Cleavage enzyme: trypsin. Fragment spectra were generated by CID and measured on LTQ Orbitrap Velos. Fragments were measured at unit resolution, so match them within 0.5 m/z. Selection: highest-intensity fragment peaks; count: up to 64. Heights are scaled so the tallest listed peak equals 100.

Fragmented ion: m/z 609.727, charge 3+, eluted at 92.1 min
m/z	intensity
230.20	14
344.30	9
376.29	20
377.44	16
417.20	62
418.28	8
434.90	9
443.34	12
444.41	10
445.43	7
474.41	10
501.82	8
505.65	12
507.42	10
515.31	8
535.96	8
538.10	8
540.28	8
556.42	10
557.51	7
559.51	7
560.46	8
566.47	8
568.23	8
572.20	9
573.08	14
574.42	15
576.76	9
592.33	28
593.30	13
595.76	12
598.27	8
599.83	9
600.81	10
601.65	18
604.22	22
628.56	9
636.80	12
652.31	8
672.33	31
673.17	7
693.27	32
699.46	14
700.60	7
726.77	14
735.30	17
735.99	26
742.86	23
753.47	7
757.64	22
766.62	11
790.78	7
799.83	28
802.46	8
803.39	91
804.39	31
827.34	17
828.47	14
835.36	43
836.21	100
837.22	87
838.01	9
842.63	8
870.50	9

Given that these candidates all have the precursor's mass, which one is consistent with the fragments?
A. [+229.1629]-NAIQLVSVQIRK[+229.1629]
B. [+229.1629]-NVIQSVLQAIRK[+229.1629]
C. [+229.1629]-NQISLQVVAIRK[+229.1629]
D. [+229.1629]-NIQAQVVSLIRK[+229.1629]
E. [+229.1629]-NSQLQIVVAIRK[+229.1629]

Candidate B.

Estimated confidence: 99%
Fragment matches: y10++ = 693.27 | y11++ = 742.86 | y1+ = 376.29 | b11++ = 726.77 | y4-NH3+ = 699.46 | y9++ = 636.80 | b2+ = 443.34 | b3+ or b8++ = 556.42 | b1+ = 344.30 | b6+ = 870.50 | y2-NH3+ = 515.31 | y4-NH3+ isotope = 700.60 | b5-H2O+ = 753.47